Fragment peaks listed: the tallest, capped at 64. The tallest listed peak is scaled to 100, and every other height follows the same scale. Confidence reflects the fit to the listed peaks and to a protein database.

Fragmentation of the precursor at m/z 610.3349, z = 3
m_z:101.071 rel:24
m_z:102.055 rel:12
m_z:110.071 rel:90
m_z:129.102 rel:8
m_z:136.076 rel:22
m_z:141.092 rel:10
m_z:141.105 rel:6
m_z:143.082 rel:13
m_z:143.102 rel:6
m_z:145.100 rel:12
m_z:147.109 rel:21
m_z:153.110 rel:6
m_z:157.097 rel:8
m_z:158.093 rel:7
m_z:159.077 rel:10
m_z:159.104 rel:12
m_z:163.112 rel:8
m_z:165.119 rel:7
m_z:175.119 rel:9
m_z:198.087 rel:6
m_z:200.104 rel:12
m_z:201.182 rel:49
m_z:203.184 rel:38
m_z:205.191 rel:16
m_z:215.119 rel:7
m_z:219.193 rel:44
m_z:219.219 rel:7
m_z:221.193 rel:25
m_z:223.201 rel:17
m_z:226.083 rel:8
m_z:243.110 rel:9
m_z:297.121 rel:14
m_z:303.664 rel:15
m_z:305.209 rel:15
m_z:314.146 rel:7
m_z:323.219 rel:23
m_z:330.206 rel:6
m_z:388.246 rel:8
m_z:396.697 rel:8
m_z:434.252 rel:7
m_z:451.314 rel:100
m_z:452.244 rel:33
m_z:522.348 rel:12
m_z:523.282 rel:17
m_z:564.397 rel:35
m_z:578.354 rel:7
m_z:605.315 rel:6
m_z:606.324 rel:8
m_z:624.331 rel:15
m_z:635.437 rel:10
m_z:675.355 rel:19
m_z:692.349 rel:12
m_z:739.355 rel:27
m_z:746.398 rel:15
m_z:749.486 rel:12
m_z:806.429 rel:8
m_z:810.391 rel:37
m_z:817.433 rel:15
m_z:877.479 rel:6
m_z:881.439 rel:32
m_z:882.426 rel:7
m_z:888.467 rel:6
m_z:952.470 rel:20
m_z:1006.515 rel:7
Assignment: [+304.2054]-M[+15.9949]ATN[+0.9840]AAAQNAIK[+304.2054]
Reliability: 0.99
Modified residues: an iTRAQ 8-plex tag on the N-terminus, oxidation on M1, deamidation on N4 and an iTRAQ 8-plex tag on K12 | Calculated monoisotopic mass: 1827.9974 Da | Mass error: -7.9 ppm | Explained intensity: 41% | Bonds covered: 11 of 11 | Residues whose order the peaks leave open: none
Interpreted peaks: y1 (451.314) | y2 (564.397) | y3 (635.437) | y4 (749.486) | b1 (452.244) | b2 (523.282) | b3 (624.331) | b4 (739.355) | b5 (810.391) | b6 (881.439) | b7 (952.470) | b3-H2O (606.324) | b4-CH4SO (675.355) | b5-CH4SO (746.398) | b6-CH4SO (817.433) | b7-CH4SO (888.467) | int(AQN) (314.146) | imm Q (101.071) | intact tag (305.209)

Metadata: Source species: Capra hircus. Sample details: strain: Anhui white goat; material: ovary; itraq mix: prepubertal and pubertal ovaries. Digestion: trypsin. The spectra were recorded on Q Exactive HF.